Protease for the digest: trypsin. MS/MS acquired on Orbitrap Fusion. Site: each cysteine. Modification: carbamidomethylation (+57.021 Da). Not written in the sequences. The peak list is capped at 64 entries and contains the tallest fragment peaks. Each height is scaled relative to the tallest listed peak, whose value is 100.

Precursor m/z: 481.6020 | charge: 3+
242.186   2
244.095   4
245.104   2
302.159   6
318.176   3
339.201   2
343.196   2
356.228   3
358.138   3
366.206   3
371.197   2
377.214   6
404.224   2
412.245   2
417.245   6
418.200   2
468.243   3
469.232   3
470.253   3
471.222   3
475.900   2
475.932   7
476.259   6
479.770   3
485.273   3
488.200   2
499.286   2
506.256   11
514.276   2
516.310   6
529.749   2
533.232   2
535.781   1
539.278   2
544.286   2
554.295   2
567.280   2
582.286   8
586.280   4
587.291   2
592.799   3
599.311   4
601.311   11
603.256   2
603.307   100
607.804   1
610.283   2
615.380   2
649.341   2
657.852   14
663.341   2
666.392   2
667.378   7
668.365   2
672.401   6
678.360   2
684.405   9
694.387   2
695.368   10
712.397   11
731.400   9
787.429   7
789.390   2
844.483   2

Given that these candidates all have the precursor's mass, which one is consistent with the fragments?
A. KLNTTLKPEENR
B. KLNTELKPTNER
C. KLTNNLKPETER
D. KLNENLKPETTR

Choice D (KLNENLKPETTR). Counting the matched b and y ions gives 6 for A, 6 for B, 4 for C and 16 for D.

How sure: almost certain
Matched peaks: b2 242.186; y5 2+ 302.159; b3-NH3 339.201; b3 356.228; int. NEN 358.138; y6 2+ 366.206; y3 377.214; b4-NH3 468.243; int. LNEN 471.222; prec-NH3 3+ 475.932; y8 2+ 479.770; b4 485.273; y4 506.256; y9-NH3 2+ 535.781; y9 2+ 544.286; b5-NH3 582.286; y5-NH3 586.280; y10-NH3 2+ 592.799; b5 599.311; y10 2+ 601.311; y5 603.307; y11-NH3 2+ 649.341; y11 2+ 657.852; a6 684.405; b6-H2O 694.387; b6-NH3 695.368; b6 712.397; y6 731.400; y7 844.483